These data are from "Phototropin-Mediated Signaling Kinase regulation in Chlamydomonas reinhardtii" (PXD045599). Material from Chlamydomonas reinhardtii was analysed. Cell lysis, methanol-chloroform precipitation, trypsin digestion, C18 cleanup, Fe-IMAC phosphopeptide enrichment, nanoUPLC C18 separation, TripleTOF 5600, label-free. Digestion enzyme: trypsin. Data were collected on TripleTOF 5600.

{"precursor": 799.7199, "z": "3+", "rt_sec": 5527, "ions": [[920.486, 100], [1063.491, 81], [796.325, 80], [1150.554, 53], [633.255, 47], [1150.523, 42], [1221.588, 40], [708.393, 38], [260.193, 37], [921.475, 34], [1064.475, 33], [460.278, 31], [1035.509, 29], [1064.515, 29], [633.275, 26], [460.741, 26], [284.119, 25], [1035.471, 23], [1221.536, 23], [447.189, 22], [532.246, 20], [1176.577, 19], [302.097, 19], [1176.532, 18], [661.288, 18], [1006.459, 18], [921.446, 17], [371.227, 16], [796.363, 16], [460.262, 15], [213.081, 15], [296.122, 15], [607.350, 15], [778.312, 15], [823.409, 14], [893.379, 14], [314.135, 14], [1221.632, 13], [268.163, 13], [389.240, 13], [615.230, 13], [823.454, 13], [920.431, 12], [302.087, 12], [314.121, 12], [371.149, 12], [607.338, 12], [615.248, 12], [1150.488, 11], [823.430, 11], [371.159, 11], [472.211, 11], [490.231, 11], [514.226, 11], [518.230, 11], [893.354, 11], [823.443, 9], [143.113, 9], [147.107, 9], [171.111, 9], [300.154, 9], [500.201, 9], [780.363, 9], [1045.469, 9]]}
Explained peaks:
260.193	y2
389.240	y3
460.278	y4
607.350	y5
708.393	y6
823.409	y7
920.486	y8
460.741	y8²⁺
1035.509	y9
1150.523	y10
1221.588	y11
447.189	b4
796.325	b7
893.379	b8
1006.459	b9
1063.491	b10
1176.577	b11
371.227	y3-H2O
778.312	b7-H2O
1045.469	b10-H2O
314.135	PDT internal
371.159	PGES internal
518.230	PGESF internal
532.246	PDTFA internal
633.255	PGESFD internal
661.288	PDTFAE internal
Top candidate: YPGESFDPLGLADDPDTFAELK (confidence 98%)
Mods: none
Molecular formula: C109H157N23O38
Error: +13.3 ppm
Matched intensity: 56%
Cleavages seen: 15 of 21
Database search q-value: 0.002
Observed mass: 2396.138 Da
Specificity: one end was not made by the enzyme
Order not fixed by the main ion series: Y1-E4, S5-D7, L21-K22